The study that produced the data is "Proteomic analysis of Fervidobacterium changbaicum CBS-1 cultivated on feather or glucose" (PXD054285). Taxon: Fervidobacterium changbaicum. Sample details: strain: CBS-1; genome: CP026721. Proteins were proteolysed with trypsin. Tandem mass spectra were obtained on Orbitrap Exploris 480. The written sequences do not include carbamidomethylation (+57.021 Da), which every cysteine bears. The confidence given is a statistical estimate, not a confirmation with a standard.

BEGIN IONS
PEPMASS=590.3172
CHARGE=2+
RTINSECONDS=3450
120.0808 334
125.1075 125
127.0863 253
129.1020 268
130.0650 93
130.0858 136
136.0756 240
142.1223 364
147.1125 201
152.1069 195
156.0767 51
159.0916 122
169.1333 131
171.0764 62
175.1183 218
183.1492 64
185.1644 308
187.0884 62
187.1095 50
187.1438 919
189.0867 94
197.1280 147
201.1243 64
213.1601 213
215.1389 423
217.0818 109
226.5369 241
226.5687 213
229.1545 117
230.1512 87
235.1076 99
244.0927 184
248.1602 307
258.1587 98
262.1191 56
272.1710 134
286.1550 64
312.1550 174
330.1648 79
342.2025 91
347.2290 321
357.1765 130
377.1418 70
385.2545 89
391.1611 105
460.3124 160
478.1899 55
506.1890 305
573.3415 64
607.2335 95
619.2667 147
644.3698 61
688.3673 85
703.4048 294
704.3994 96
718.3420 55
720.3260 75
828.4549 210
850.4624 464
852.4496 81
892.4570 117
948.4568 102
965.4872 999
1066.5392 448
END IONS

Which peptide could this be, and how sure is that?
LTDFNEIVTK, probability 99%

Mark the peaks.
[(120.0808, "immonium F"), (129.1020, "y(1)-H2O"), (130.0858, "y(1)-NH3"), (147.1125, "y(1)"), (185.1644, "IV-CO internal"), (187.1438, "a(2)"), (189.0867, "TD-CO internal"), (197.1280, "b(2)-H2O"), (201.1243, "VT internal"), (213.1601, "IV internal"), (215.1389, "b(2)"), (217.0818, "TD internal"), (230.1512, "y(2)-H2O"), (244.0927, "NE internal"), (248.1602, "y(2)"), (262.1191, "FN internal"), (312.1550, "b(3)-H2O"), (330.1648, "b(3)"), (342.2025, "EIV internal"), (347.2290, "y(3)"), (357.1765, "NEI internal"), (391.1611, "FNE internal"), (460.3124, "y(4)"), (478.1899, "TDFN internal"), (506.1890, "DFNE internal"), (703.4048, "y(6)"), (720.3260, "b(6)"), (850.4624, "y(7)"), (948.4568, "y(8)-NH3"), (965.4872, "y(8)"), (1066.5392, "y(9)")]

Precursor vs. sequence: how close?
Taking 590.3164 as the calculated m/z, the error equals +1.3 ppm.

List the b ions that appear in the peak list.
b2, b3 and b6.

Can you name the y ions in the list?
y1, y2, y3, y4, y6, y7, y8 and y9.